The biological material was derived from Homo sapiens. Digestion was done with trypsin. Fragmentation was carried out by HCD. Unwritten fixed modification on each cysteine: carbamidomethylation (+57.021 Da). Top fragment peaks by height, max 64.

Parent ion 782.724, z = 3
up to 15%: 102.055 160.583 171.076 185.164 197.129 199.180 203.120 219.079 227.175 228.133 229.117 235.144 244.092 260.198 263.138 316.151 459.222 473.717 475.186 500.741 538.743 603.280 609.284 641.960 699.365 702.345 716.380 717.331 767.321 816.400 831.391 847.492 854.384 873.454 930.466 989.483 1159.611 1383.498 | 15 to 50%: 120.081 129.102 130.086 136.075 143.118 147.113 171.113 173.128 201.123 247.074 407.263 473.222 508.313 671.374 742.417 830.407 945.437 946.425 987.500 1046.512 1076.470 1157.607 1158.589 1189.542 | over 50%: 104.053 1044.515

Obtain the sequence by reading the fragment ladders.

Precursor m/z 782.724 at 3+ works out to 2345.150 Da neutral mass.

Here is the y series, read from the C-terminus and starting from water plus a proton (19.018):
y1 147.113: +128.095 = K
y2 260.198: +113.085 = L/I
y3 407.263: +147.065 = F
y4 508.313: +101.050 = T
y5 671.374: +163.061 = Y
y6 742.417: +71.043 = A
y7 873.454: +131.037 = M
y8 930.466: +57.012 = G
y9 987.500: +57.034 = G
y10 1044.515: +57.015 = G
y11 1157.607: +113.092 = L/I
From the final y ion to the full peptide (MH+): 1188.55 = a gap (residues unknown)

For the b series, read from the N-terminus and start from a proton (1.007):
b2 247.074: +246.067 = tentatively D + M, order unknown
b4 475.186: +228.112 = tentatively D + L/I, or E + V, or M + P, order unknown
b5 603.280: +128.094 = K
b6 702.345: +99.065 = V
b7 816.400: +114.055 = N
b8 945.437: +129.037 = E
b9 1076.470: +131.033 = M
b10 1189.542: +113.072 = L/I

Putting the steps together: <gap 246.067><gap 228.112>KVNEMLLGGGMAYTFLK. This is not a full sequence. Each L may be isoleucine.

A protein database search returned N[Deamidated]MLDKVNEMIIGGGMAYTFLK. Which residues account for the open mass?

- N[Deamidated]M: calculated 246.067, observed 246.067
- LD: calculated 228.111, observed 228.112
Total: 2345.147 Da calculated, 2345.150 Da from the precursor.

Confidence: 99%
Explained peaks: 1044.52 y10 | 104.05 immonium M | 945.44 b8 | 1076.47 b9 | 987.50 y9 | 1157.61 y11 | 742.42 y6 | 129.10 y1-H2O | 136.08 immonium Y | 508.31 y4 | 473.22 b8²⁺ | 120.08 immonium F | 143.12 internal-IG-CO | 147.11 y1 | 1189.54 b10 | 671.37 y5 | 407.26 y3 | 247.07 b2 | 201.12 internal-LD-CO | 130.09 y1-NH3 | 171.11 internal-IG | 219.08 a2 | 199.18 internal-II-CO | 702.35 b6 | 930.47 y8 | 260.20 y2 | 244.09 internal-NE | 229.12 internal-LD | 475.19 b4 | 873.45 y7 | 816.40 b7 | 603.28 b5 | 102.06 immonium E | 228.13 internal-IGG | 227.18 internal-II | 538.74 b9²⁺